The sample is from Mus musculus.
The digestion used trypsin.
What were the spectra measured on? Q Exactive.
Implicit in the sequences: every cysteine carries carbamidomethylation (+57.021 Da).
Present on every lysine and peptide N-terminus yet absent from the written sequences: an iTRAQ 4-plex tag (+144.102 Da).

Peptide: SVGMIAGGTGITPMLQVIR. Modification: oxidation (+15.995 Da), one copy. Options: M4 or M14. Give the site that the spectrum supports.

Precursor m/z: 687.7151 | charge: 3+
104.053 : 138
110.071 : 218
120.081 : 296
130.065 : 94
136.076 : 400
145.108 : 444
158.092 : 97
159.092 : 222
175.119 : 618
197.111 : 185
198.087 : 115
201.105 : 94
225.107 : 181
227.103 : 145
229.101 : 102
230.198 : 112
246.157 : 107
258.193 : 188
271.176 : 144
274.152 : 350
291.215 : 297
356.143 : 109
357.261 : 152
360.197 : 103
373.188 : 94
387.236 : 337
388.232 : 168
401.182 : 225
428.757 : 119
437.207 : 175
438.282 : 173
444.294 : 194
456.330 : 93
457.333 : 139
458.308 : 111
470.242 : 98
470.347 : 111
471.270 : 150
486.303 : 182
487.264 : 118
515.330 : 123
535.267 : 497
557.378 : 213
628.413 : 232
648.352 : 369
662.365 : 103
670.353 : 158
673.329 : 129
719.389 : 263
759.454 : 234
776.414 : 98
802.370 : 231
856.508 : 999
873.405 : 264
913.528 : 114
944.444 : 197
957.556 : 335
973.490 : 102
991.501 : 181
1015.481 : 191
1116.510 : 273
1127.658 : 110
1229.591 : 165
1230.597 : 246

The modification lies on M4, hence SVGM(+15.99)IAGGTGITPMLQVIR. It is M4, and not M14, that fits b4 at 535.267, b5 at 648.352 and y7 at 856.508.

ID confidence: 0.99
Ion assignments:
856.508 → y7
175.119 → y1
535.267 → b4
145.108 → cleaved tag
648.352 → b5
957.556 → y8
719.389 → b6
759.454 → y6
628.413 → y5
991.501 → b10
388.232 → b3
471.270 → b4-CH4SO
271.176 → y2-NH3
104.053 → immonium M
515.330 → y4
428.757 → y7 2+
1127.658 → y10
973.490 → b10-H2O
470.242 → internal PMLQ
776.414 → b7
158.092 → y1-NH3
373.188 → internal MLQ